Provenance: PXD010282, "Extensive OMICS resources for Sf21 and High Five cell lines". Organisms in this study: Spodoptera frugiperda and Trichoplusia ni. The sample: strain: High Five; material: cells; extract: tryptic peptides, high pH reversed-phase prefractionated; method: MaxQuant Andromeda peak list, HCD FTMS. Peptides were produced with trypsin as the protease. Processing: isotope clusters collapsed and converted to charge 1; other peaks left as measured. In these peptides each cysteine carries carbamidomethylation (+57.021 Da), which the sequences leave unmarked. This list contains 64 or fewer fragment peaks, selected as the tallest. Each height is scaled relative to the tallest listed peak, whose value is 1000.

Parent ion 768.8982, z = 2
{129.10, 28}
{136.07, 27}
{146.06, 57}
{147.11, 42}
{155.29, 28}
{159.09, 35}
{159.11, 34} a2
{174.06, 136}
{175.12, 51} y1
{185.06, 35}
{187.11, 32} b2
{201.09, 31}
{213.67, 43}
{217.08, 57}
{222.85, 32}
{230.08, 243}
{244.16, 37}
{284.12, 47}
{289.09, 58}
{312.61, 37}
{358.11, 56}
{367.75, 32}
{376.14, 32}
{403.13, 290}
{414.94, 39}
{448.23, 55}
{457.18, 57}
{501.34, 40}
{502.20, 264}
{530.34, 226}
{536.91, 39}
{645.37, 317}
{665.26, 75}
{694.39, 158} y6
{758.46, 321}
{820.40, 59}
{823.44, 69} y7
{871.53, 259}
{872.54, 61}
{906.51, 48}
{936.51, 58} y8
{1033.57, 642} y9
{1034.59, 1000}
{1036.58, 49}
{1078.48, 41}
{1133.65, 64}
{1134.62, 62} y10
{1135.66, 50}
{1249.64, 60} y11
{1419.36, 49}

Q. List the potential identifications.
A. VSTDTPLEGFTLTR
Certainty: 0.99
Alternative assignments: none in contention

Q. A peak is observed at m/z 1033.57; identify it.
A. m/z: 1033.57 | Ion: y9 | Description: the last 9 residues (PLEGFTLTR), charge 1+

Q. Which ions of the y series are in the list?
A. y1, y6, y7, y8, y9, y10 and y11.

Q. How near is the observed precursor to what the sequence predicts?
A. The m/z should be 768.8988 in theory, so the error is -0.8 ppm.